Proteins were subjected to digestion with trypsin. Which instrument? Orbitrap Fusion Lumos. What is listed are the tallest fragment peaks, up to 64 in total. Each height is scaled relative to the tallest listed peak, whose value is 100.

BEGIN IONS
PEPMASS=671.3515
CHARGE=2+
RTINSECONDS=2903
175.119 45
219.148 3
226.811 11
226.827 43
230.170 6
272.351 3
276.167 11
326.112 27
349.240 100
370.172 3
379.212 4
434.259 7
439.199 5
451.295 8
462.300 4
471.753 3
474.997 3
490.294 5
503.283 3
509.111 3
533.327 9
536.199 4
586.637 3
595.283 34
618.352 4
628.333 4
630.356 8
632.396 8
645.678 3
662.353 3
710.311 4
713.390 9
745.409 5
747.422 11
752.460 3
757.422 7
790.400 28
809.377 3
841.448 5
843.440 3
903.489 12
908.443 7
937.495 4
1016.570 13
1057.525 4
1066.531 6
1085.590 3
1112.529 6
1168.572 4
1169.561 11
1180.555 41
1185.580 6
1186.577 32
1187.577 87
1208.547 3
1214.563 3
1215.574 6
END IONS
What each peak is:
* 175.119 = y1+ +R
* 276.167 = y2+ +T
* 595.283 = y4+ +W[Trp->Kynurenin]E
* 710.311 = y5+ +D
* 809.377 = y6+ +V
* 908.443 = y7+ +V
* 434.259 = b1+ +[TMTpro]-E
* 533.327 = b2+ +V
* 632.396 = b3+ +V
* 747.422 = b4+ +D
* 937.495 = b5+ +W[Trp->Kynurenin]
* 1066.531 = b6+ +E
* 662.353 = p-H2O++
* 536.199 = internal DW[Trp->Kynurenin]ET
ID: [TMTpro]-EVVDW[Trp->Kynurenin]ETR - probable, 90%
Formula: C52[13C]7H93N13[15N]2O20
Precursor mass error: -0.9 ppm
Bond coverage: 7 of 7
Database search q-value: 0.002
Precursor neutral mass: 1340.688 Da
Order not fixed by the main ion series: none